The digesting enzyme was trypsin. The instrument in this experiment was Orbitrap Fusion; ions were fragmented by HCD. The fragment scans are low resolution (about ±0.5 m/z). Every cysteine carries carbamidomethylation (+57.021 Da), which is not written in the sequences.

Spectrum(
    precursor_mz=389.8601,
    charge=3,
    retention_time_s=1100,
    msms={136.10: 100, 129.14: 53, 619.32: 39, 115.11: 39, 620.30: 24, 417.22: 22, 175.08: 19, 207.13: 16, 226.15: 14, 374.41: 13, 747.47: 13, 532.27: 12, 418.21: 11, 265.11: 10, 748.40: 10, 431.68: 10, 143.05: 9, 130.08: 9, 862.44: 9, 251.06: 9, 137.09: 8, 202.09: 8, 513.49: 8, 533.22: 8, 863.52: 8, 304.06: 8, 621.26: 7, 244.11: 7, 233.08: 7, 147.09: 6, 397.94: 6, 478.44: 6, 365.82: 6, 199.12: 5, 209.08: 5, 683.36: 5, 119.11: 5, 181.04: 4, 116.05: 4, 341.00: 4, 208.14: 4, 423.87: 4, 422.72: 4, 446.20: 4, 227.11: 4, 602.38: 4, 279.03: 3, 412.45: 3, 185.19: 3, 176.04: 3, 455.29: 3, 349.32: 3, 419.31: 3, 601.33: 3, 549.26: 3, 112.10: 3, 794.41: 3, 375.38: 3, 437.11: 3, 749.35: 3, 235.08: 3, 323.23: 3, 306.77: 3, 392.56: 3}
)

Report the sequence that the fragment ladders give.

The precursor sits at m/z 389.8601 with charge 3+, so the neutral mass is 1166.558 Da.

y fragments, read from the C-terminus, starting with one water and one proton (19.018):
y1 175.08: +156.06 = R
y3 417.22: +242.14 = tentatively E + L/I, or K/Q + N, order unknown
y4 532.27: +115.05 = D
y5 619.32: +87.05 = S
y6 747.47: +128.15 = K/Q
y7 862.44: +114.97 = D
From: last y ion; to: whole peptide (MH+); difference: 305.13 = an open gap

b series read N-terminus first; origin at a proton (1.007):
b2 143.05: +142.04 = tentatively A + A
b? 549.26: +406.21 = an open gap

b 143.05 plus y 862.44 differs from the neutral mass plus two protons by 163.08 = Y

Putting the steps together: [142.04 Da]YD(K/Q)SD[242.14 Da]R. This is not a full sequence.

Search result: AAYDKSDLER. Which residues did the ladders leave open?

Gap 142.04 -> AA (142.074)
Gap 242.14 -> LE (242.127)
Calculated mass 1166.557 Da; observed 1166.558 Da.

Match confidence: almost certain, 99%
Labelled peaks: 115.11 (a2), 136.10 (imm Y), 143.05 (b2), 175.08 (y1), 374.41 (y6(2+)), 417.22 (y3), 431.68 (y7(2+)), 532.27 (y4), 549.26 (b5), 601.33 (y5-18), 619.32 (y5), 747.47 (y6), 862.44 (y7)